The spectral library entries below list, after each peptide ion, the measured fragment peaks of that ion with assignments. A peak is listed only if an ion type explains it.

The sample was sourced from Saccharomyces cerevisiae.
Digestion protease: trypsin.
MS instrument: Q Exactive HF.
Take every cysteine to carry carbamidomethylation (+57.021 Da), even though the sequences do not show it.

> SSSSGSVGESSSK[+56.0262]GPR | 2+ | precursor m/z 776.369
147.077 3 a2
157.061 4 b2-H2O
175.071 5 b2
175.119 2 y1
214.083 5 int SSG-H2O
232.094 2 int SSG
244.093 5 b3-H2O
272.171 2 y2
319.124 1 int SSSG
329.193 6 y3
331.125 2 b4-H2O
388.147 2 b5-H2O
475.179 2 b6-H2O
513.314 2 y4
600.345 5 y5
687.378 7 y6
774.409 29 y7
903.454 14 y8
942.464 3 y9-H2O
943.450 2 y9-NH3
960.474 100 y9
1059.543 24 y10
1146.584 15 y11
1203.599 17 y12
Confidence in the match: high, 90%

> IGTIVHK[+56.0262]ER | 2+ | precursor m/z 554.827
110.072 12 H immonium
112.087 2 R-NH3 immonium
143.118 3 a2
158.093 2 y1-NH3
159.077 3 int GT
171.113 10 b2
175.119 20 y1
187.144 8 int TI-CO
197.129 4 int TI-H2O
215.139 4 int TI
237.135 2 int VH
244.165 2 a3
254.150 21 b3-H2O
272.160 18 b3
304.161 6 y2
322.188 4 int HK[+56.0262]
367.233 4 b4-H2O
371.230 2 int GTIV
421.257 2 int VHK[+56.0262]
471.255 4 y3-NH3
488.282 24 y3
608.315 8 y4-NH3
625.341 100 y4
707.386 2 y5-NH3
724.409 94 y5
837.496 26 y6
920.531 6 y7-H2O
938.545 15 y7
995.564 48 y8
Confidence in the match: high, 90%